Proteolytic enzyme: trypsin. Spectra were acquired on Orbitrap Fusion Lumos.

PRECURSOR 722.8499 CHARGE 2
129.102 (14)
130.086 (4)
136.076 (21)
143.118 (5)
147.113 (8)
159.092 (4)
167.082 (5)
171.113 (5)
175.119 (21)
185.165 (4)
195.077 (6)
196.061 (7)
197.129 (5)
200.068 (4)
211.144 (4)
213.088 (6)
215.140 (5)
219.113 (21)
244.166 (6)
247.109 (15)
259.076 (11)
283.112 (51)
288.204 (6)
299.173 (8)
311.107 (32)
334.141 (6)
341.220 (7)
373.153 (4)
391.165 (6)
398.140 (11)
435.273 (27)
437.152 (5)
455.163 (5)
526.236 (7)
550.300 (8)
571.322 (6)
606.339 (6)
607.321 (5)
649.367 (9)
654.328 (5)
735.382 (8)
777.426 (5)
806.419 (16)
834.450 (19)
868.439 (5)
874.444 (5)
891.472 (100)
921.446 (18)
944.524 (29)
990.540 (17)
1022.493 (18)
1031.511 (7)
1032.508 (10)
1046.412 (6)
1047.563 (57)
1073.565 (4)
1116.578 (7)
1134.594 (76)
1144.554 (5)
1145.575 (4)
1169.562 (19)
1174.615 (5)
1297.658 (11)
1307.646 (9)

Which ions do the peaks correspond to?
175.119 (y1 +R), 288.204 (y2 +I), 435.273 (y3 +F), 550.300 (y4 +D), 649.367 (y5 +V), 777.426 (y6 +Q), 834.450 (y7 +G), 891.472 (y8 +G), 990.540 (y9 +V), 1047.563 (y10 +G), 1134.594 (y11 +S), 1297.658 (y12 +Y), 311.107 (b2 +M[Oxidation]Y), 398.140 (b3 +S), 455.163 (b4 +G), 874.444 (y8-NH3), 1116.578 (y11-H2O), 247.109 (b2-CH4SO), 334.141 (b3-CH4SO), 391.165 (b4-CH4SO), 437.152 (b4-H2O), 283.112 (a2), 136.076 (imm Y)

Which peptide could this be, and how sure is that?
M[Oxidation]YSGVGGQVDFIR [99%]

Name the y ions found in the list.
y1, y2, y3, y4, y5, y6, y7, y8, y9, y10, y11 and y12.

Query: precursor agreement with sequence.
The computed m/z is 722.8481; the error is therefore +2.5 ppm.

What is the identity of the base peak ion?
m/z 891.472 is assigned as y8, that is, the last 8 residues (GGQVDFIR), charge 1+.